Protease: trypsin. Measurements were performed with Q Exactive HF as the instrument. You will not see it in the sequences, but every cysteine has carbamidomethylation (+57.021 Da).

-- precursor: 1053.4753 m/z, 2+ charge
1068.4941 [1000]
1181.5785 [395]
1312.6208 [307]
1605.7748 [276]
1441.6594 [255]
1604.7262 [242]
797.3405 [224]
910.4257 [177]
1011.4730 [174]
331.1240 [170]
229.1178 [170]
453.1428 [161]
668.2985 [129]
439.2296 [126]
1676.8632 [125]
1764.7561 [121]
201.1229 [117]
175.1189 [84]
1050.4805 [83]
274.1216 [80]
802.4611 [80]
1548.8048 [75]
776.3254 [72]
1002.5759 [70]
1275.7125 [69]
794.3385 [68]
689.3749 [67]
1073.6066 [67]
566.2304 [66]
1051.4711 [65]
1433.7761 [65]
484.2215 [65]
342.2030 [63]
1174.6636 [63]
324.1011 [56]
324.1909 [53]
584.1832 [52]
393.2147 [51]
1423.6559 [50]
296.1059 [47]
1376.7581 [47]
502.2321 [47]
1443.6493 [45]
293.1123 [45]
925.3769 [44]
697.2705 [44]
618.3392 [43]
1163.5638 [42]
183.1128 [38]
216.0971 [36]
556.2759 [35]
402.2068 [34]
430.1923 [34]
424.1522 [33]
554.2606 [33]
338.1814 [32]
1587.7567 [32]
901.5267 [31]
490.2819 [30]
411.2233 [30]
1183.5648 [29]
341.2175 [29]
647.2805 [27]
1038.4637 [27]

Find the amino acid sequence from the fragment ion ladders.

The neutral mass is 2104.936 Da for the 2+ precursor at m/z 1053.4753.

The y ions, taken from the C-terminus, build up from water plus a proton (19.018):
y1 175.1189: +156.1011 = R
y2 338.1814: +163.0625 = Y
y3 439.2296: +101.0482 = T
y4 554.2606: +115.0310 = D
y5 668.2985: +114.0379 = N
y6 797.3405: +129.0420 = E
y7 910.4257: +113.0852 = L/I
y8 1011.4730: +101.0473 = T
y9 1068.4941: +57.0211 = G
y10 1181.5785: +113.0844 = L/I
y11 1312.6208: +131.0423 = M
y12 1441.6594: +129.0386 = E
y13 1604.7262: +163.0668 = Y
y14 1764.7561: +160.0299 = C(+57.02)
Interval from the last y ion to the full peptide (MH+): 341.19 = a gap, not read here

b ladder, read from the N-terminal end, beginning with a proton (1.007):
b2 229.1178: +228.1105 = a gap that may be D + L/I, or E + V, or M + P (this step gives no order)
b3 342.2030: +113.0852 = L/I
b4 502.2321: +160.0291 = C(+57.02)
b6 794.3385: +292.1064 = a gap that may be E + Y (this step gives no order)
b7 925.3769: +131.0384 = M
b8 1038.4637: +113.0868 = L/I

Result: [228.1105]LCYEMLGTLENDTYR, incomplete where a mass is shown. L stands for leucine or isoleucine, which have the same mass.

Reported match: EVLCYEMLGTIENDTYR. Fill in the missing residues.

228.1105 = EV (calculated 228.111)
The whole peptide comes to 2104.945 Da, against 2104.936 measured.

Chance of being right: 99%
Annotated peaks:
m/z 175.1189: y1
m/z 201.1229: a2
m/z 229.1178: b2
m/z 274.1216: int(LC)
m/z 293.1123: int(YE)
m/z 296.1059: int(CY-CO)
m/z 324.1011: int(CY)
m/z 324.1909: b3-H2O
m/z 338.1814: y2
m/z 342.2030: b3
m/z 424.1522: int(YEM)
m/z 439.2296: y3
m/z 453.1428: int(CYE)
m/z 484.2215: b4-H2O
m/z 502.2321: b4
m/z 554.2606: y4
m/z 566.2304: int(LCYE)
m/z 584.1832: int(CYEM)
m/z 647.2805: b5-H2O
m/z 668.2985: y5
m/z 776.3254: b6-H2O
m/z 794.3385: b6
m/z 797.3405: y6
m/z 910.4257: y7
m/z 925.3769: b7
m/z 1011.4730: y8
m/z 1038.4637: b8
m/z 1050.4805: y9-H2O
m/z 1051.4711: y9-NH3
m/z 1068.4941: y9
m/z 1163.5638: y10-H2O
m/z 1181.5785: y10
m/z 1312.6208: y11
m/z 1423.6559: y12-H2O
m/z 1441.6594: y12
m/z 1604.7262: y13
m/z 1764.7561: y14
Likely interfering peptide: TNDVAGDGTTTATVLAQAMIR [z=2] - b2 216.0971, b3 331.1240, b4 430.1923, y4 490.2819, y5 618.3392, y6 689.3749, y7 802.4611, y8 901.5267, y9 1002.5759, y10 1073.6066, y11 1174.6636, y12 1275.7125, y13 1376.7581, y14 1433.7761, y15 1548.8048, y17 1676.8632